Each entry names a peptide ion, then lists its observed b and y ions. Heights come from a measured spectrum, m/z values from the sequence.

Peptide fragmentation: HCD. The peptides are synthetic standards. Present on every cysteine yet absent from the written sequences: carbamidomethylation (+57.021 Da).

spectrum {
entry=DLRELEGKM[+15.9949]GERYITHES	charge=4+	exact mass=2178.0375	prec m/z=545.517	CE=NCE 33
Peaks
(106.050, 999) y(1)
(229.118, 273) b(2)
(385.219, 138) b(3)
(456.219, 139) y(11)(3+)
(471.256, 179) b(8)(2+)
(475.226, 272) y(12)(3+)
(514.262, 498) b(4)
(517.749, 526) y(8)(2+)
(603.305, 223) b(15)(3+)
(619.777, 397) y(10)(2+)
(627.346, 468) b(5)
(648.991, 208) b(16)(3+)
(756.389, 628) b(6)
(813.410, 240) b(7)
(904.454, 208) b(15)(2+)
(905.448, 135) y(7)
}

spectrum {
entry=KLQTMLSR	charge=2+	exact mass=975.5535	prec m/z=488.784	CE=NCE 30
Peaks
(175.119, 594) y(1)
(242.186, 154) b(2)
(262.151, 103) y(2)
(304.165, 50) y(5)(2+)
(370.245, 49) b(3)
(375.235, 274) y(3)
(401.728, 38) b(7)(2+)
(506.276, 124) y(4)
(607.323, 406) y(5)
(735.382, 999) y(6)
(848.466, 732) y(7)
}

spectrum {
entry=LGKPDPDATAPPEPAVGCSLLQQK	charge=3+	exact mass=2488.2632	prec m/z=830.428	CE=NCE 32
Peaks
(147.113, 134) y(1)
(171.113, 46) b(2)
(275.171, 155) y(2)
(299.208, 74) b(3)
(396.261, 32) b(4)
(403.230, 178) y(3)
(448.230, 65) b(9)(2+)
(511.287, 122) b(5)
(516.314, 185) y(4)
(532.275, 64) b(11)(2+)
(600.824, 475) y(11)(2+)
(629.398, 50) y(5)
(645.322, 44) b(13)(2+)
(716.430, 155) y(6)
(723.367, 92) b(7)
(762.398, 999) y(14)(2+)
(794.404, 140) b(8)
(876.461, 121) y(7)
(895.452, 139) b(9)
(933.482, 613) y(8)
(966.489, 813) b(10)
(1032.551, 299) y(9)
(1103.588, 118) y(10)
(1200.641, 518) y(11)
(1289.637, 270) b(13)
(1426.736, 147) y(13)
(1523.789, 75) y(14)
}

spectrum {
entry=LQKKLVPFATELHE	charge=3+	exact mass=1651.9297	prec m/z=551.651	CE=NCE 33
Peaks
(148.060, 999) y(1)
(242.150, 434) b(2)
(285.119, 784) y(2)
(355.750, 114) b(6)(2+)
(398.203, 293) y(3)
(404.276, 59) b(7)(2+)
(472.230, 742) y(8)(2+)
(477.810, 82) b(8)(2+)
(498.340, 85) b(4)
(513.329, 70) b(9)(2+)
(527.246, 114) y(4)
(611.424, 173) b(5)
(628.294, 410) y(5)
(642.353, 53) y(11)(2+)
(699.331, 831) y(6)
(706.401, 108) y(12)(2+)
(710.492, 470) b(6)
(846.399, 401) y(7)
(943.452, 451) y(8)
}

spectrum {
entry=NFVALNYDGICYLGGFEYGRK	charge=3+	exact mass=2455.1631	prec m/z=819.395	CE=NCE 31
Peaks
(147.113, 74) y(1)
(262.119, 999) b(2)
(303.214, 40) y(2)
(360.235, 109) y(3)
(361.187, 964) b(3)
(432.224, 220) b(4)
(457.230, 52) y(8)(2+)
(523.299, 168) y(4)
(545.308, 62) b(5)
(652.341, 116) y(5)
(675.319, 102) y(11)(2+)
(731.861, 37) y(12)(2+)
(760.372, 415) y(13)(2+)
(817.885, 200) y(14)(2+)
(856.431, 109) y(7)
(899.417, 230) y(15)(2+)
(913.453, 606) y(8)
(956.438, 509) y(16)(2+)
(1012.980, 394) y(17)(2+)
(1026.537, 275) y(9)
(1048.499, 730) y(18)(2+)
(1098.033, 424) y(19)(2+)
(1189.600, 181) y(10)
(1349.631, 383) y(11)
(1462.715, 52) y(12)
(1519.736, 154) y(13)
(1634.763, 85) y(14)
}

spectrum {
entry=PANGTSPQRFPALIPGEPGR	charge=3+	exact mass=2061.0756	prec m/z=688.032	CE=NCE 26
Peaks
(169.097, 141) b(2)
(175.119, 14) y(1)
(283.140, 101) b(3)
(306.659, 322) y(6)(2+)
(329.193, 119) y(3)
(340.162, 24) b(4)
(363.201, 36) y(7)(2+)
(441.209, 26) b(5)
(455.230, 35) b(9)(2+)
(458.236, 12) y(4)
(503.788, 15) y(10)(2+)
(515.257, 56) y(5)
(528.241, 27) b(6)
(528.765, 83) b(10)(2+)
(577.291, 37) b(11)(2+)
(612.310, 999) y(6)
(612.810, 191) b(12)(2+)
(655.372, 88) y(12)(2+)
(669.352, 542) b(13)(2+)
(725.394, 101) y(7)
(725.894, 305) b(14)(2+)
(767.928, 214) y(14)(2+)
(774.420, 18) b(15)(2+)
(802.931, 9) b(16)(2+)
(811.444, 185) y(15)(2+)
(838.478, 50) y(8)
(861.968, 76) y(16)(2+)
(867.452, 25) b(17)(2+)
(890.479, 148) y(17)(2+)
(947.500, 396) y(18)(2+)
(983.019, 158) y(19)(2+)
(1006.568, 54) y(10)
(1056.522, 42) b(10)
(1153.636, 16) y(11)
(1224.612, 18) b(12)
(1337.696, 47) b(13)
(1450.780, 65) b(14)
}

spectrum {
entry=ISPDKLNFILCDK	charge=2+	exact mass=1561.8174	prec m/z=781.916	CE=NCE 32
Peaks
(147.113, 119) y(1)
(201.123, 132) b(2)
(262.140, 186) y(2)
(413.203, 7) b(4)
(422.170, 456) y(3)
(458.250, 8) b(8)(2+)
(514.792, 2) b(9)(2+)
(535.254, 407) y(4)
(541.298, 69) b(5)
(575.818, 234) y(9)(2+)
(633.332, 98) y(10)(2+)
(648.339, 185) y(5)
(651.350, 6) b(11)(2+)
(654.382, 56) b(6)
(681.858, 999) y(11)(2+)
(725.374, 462) y(12)(2+)
(768.425, 22) b(7)
(795.407, 166) y(6)
(909.450, 372) y(7)
(915.493, 60) b(8)
(1022.534, 309) y(8)
(1028.578, 45) b(9)
(1141.662, 15) b(10)
(1150.629, 95) y(9)
(1265.656, 82) y(10)
(1301.692, 3) b(11)
(1362.709, 151) y(11)
(1416.719, 6) b(12)
(1449.741, 17) y(12)
}

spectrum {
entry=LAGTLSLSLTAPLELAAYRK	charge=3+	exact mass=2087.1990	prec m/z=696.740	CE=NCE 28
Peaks
(147.113, 306) y(1)
(185.128, 568) b(2)
(242.150, 221) b(3)
(343.198, 149) b(4)
(530.811, 247) y(9)(2+)
(566.330, 233) y(10)(2+)
(616.854, 180) y(11)(2+)
(673.396, 336) y(12)(2+)
(716.912, 710) y(13)(2+)
(773.454, 536) y(14)(2+)
(816.970, 999) y(15)(2+)
(873.512, 453) y(16)(2+)
(952.546, 818) y(18)(2+)
(1060.615, 475) y(9)
(1131.652, 279) y(10)
(1232.700, 250) y(11)
}

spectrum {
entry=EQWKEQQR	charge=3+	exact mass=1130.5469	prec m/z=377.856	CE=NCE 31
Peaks
(175.119, 999) y(1)
(303.178, 234) y(2)
(344.690, 277) y(5)(2+)
(431.236, 284) y(3)
(437.730, 192) y(6)(2+)
(560.279, 828) y(4)
(688.374, 229) y(5)
}

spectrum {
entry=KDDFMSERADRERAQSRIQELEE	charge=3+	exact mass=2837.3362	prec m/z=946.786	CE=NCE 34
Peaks
(148.060, 70) y(1)
(244.129, 56) b(2)
(277.103, 49) y(2)
(359.156, 90) b(3)
(390.187, 22) y(3)
(506.225, 25) b(4)
(598.256, 14) b(10)(2+)
(637.265, 32) b(5)
(676.307, 55) b(11)(2+)
(679.855, 248) y(11)(2+)
(744.376, 128) y(12)(2+)
(760.372, 29) y(6)
(818.878, 37) b(13)(2+)
(822.427, 999) y(13)(2+)
(854.397, 411) b(14)(2+)
(915.459, 95) y(15)(2+)
(916.473, 45) y(7)
(918.426, 23) b(15)(2+)
(993.509, 32) y(16)(2+)
(1003.505, 24) y(8)
(1009.441, 25) b(8)
(1080.478, 29) b(9)
(1131.564, 30) y(9)
(1195.505, 201) b(10)
(1202.601, 61) y(10)
}

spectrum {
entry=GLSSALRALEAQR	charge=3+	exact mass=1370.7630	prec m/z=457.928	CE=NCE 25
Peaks
(171.113, 83) b(2)
(175.119, 7) y(1)
(187.611, 1) y(3)(2+)
(252.132, 1) y(4)(2+)
(258.145, 17) b(3)
(303.178, 2) y(2)
(308.674, 1) y(5)(2+)
(343.203, 2) b(7)(2+)
(344.193, 1) y(6)(2+)
(345.177, 1) b(4)
(374.215, 19) y(3)
(378.722, 2) b(8)(2+)
(416.214, 2) b(5)
(422.243, 12) y(7)(2+)
(435.264, 1) b(9)(2+)
(478.785, 53) y(8)(2+)
(503.257, 29) y(4)
(514.304, 89) y(9)(2+)
(557.820, 165) y(10)(2+)
(601.336, 999) y(11)(2+)
(616.341, 4) y(5)
(685.399, 1) b(7)
(687.378, 6) y(6)
(756.436, 4) b(8)
(869.520, 1) b(9)
}